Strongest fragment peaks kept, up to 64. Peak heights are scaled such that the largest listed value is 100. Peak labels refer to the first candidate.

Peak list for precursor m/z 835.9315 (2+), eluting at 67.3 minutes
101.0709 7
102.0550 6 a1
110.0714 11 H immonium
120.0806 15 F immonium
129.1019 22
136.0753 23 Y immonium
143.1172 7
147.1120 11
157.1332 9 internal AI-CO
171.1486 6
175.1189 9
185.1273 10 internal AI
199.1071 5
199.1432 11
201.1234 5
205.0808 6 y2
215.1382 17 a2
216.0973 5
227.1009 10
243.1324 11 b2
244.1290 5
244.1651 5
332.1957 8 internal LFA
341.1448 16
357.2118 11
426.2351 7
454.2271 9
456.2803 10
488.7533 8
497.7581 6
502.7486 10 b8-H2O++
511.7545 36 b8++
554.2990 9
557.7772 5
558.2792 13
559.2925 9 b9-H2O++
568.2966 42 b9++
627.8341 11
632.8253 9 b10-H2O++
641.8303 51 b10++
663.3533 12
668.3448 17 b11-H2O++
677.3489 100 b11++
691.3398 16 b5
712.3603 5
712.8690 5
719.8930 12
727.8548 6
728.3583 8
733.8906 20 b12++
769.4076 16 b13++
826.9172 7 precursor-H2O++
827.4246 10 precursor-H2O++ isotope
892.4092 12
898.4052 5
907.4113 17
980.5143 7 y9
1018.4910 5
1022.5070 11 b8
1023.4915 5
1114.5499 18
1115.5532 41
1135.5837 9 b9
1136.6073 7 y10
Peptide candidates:
#1 ELYERPPHLFAIAD (confidence 99%)
PTMs: none
Monoisotopic mass: 1669.8464 Da
Precursor error: +1.2 ppm
Intensity explained: 58%
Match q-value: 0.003
Species: Homo sapiens
Specificity: one end was not made by the enzyme
Order not fixed by the main ion series: E1-L2, Y3-E4, P6-H8

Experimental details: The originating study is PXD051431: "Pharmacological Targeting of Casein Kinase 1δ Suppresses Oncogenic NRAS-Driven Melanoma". Derived from Homo sapiens. Sample details: material: cells; treatment: bait: FLAG-S-USP46; extract: tandem affinity purification (anti-FLAG then S-protein). Protease used: trypsin. Note that the data were acquired on Q Exactive with HCD fragmentation.